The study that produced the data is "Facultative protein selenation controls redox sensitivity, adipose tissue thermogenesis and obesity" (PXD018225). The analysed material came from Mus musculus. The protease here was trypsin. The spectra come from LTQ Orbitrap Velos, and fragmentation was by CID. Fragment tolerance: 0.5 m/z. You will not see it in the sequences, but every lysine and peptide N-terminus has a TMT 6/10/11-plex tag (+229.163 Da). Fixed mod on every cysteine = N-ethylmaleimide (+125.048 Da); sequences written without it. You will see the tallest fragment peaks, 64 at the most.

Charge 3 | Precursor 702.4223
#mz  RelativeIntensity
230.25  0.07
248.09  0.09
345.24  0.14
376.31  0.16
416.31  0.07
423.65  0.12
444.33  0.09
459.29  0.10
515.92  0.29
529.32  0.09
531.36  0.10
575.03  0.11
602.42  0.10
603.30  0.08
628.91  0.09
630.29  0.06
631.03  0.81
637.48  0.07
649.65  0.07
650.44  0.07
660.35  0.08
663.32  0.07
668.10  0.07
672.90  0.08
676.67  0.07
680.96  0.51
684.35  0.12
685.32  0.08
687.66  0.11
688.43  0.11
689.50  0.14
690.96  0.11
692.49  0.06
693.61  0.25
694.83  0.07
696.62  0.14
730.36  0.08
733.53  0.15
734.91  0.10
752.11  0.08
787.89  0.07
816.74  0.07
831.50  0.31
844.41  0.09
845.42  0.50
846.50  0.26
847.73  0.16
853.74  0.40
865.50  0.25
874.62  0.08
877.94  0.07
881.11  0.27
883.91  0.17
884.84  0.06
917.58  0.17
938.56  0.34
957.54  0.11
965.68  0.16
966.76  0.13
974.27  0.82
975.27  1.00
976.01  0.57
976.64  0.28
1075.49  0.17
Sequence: DVSAQDTELALKK (confident)
Elemental formula: C84[13C]12H164N19[15N]3O29
Explained intensity: 37%
Precursor neutral mass: 2104.245 Da
Order not shown by the fragments: T7-E8
Assigned peaks:
345.24	b1
376.31	y1
416.31	a2
444.33	b2
459.29	y4^2+ or y8^3+
515.92	y5^2+
529.32	b8-H2O^2+
531.36	b3
602.42	b4
630.29	b10^2+
631.03	y7^2+
696.62	p-H2O^3+
730.36	b5
733.53	y2
787.89	y10^2+
831.50	y11^2+
845.42	b6
846.50	b6 isotope
865.50	b12^2+
881.11	y12^2+
917.58	y4
1075.49	b8